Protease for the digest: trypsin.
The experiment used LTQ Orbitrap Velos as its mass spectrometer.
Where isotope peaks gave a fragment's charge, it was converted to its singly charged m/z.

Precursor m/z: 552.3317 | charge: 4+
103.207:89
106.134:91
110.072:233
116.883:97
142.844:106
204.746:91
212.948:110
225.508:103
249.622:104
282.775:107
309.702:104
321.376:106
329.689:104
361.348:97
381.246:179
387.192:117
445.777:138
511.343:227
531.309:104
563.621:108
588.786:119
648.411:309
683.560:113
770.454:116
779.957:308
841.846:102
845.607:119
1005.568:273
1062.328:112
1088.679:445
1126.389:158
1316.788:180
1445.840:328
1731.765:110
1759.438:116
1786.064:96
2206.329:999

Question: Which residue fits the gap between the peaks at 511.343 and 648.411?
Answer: For a gap of 137.068, the match is histidine (H), with residue mass 137.059.

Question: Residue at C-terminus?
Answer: K (lysine).

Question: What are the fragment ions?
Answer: 1088.679 y5, 1316.788 y7, 1445.840 y8, 779.957 y9^2, 511.343 b3, 648.411 b4, 381.246 b5^2, 445.777 b6^2, 1005.568 b7, 2206.329 precursor, 110.072 H immonium

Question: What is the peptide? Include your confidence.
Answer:
* (tmt)-PALHIEDLPEK(tmt)EK(tmt) | 99%

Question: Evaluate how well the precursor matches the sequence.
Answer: Error 0.0 ppm vs. calculated m/z 552.3317.

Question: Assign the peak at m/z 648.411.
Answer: The ion observed at m/z 648.411 is b4. It represents the first 4 residues (PALH), charge 1+.

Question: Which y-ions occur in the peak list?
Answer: y5, y7, y8 and y9.

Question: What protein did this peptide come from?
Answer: Guanine nucleotide-binding protein G(I)/G(S)/G(O) subunit gamma-11 (Gng11, P61953), residues 2 to 14.